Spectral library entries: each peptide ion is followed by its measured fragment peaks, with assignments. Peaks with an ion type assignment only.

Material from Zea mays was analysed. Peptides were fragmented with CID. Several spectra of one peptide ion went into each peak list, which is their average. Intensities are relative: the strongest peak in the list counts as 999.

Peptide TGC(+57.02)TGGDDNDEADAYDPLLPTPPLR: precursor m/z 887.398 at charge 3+
326.165 33 internal-DPL
340.701 39 y6++
397.242 36 y7++
420.149 31 b4
439.248 38 internal-DPLL
465.153 32 internal-DAYD
482.301 135 y4
502.310 130 y9++
583.345 36 y5
649.214 31 b7
662.387 24 y6-H2O
680.399 999 y6
764.241 34 b8
793.482 157 y7
906.566 59 y8
993.309 47 b10
1003.618 228 y9
1118.644 75 y10
1122.347 49 b11
1193.388 29 b12
1281.706 22 y11
1308.413 45 b13
1379.444 39 b14
1657.540 32 b16
Match probability: 0.99